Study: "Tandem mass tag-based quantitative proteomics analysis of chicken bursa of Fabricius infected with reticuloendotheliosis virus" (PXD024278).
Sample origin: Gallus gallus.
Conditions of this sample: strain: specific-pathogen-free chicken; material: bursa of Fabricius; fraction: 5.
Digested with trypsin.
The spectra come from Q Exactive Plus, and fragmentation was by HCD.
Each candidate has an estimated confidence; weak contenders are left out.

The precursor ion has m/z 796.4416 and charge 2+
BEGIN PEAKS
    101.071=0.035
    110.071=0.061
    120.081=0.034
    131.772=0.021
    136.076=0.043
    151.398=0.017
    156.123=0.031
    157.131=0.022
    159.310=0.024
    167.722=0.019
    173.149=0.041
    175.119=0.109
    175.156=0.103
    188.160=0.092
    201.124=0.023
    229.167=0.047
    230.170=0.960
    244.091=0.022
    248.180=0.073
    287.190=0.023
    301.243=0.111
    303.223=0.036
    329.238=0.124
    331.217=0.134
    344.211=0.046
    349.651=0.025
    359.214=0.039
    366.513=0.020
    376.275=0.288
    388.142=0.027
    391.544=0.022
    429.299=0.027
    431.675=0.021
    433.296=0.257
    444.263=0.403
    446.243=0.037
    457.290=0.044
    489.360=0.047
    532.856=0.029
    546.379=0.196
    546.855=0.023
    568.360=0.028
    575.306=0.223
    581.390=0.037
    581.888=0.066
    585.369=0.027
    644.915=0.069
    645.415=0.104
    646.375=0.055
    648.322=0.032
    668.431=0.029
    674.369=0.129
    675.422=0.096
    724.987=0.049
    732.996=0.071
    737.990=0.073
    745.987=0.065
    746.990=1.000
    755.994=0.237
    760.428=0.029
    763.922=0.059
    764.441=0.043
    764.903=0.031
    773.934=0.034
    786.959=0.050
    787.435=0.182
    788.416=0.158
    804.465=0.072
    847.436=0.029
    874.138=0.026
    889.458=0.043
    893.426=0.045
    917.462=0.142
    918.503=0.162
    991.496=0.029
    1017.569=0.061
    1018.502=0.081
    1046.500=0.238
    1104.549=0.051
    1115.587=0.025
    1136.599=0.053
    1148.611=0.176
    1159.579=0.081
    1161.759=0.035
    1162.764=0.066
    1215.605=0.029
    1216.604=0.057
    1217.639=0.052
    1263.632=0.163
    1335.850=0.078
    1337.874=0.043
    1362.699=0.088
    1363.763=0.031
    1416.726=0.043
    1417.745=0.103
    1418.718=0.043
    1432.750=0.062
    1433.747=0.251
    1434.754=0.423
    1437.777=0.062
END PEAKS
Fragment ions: 376.275 -> y1, 433.296 -> y2, 546.379 -> y3, 675.422 -> y4, 804.465 -> y5, 918.503 -> y6, 1017.569 -> y7, 1148.611 -> y8, 1263.632 -> y9, 329.238 -> b1, 444.263 -> b2, 575.306 -> b3, 674.369 -> b4, 788.416 -> b5, 917.462 -> b6, 1046.500 -> b7, 1159.579 -> b8, 1216.604 -> b9, 301.243 -> a1, 646.375 -> a4, 889.458 -> a6, 1018.502 -> a7, 787.435 -> prec-18(2+), 230.170 -> cleaved tag
Proposed sequence: [TMT6plex]-VDMVNEEIGK[TMT6plex] (99%)
Modified residues: a TMT 6/10/11-plex tag on the N-terminus and a TMT 6/10/11-plex tag on K10
Chemical formula: C63[13C]8H120N14[15N]2O22S
Calculated mass: 1590.8693 Da
Matched intensity: 46%
Backbone bonds with an ion: 9 of 9
Neutral mass: 1590.869 Da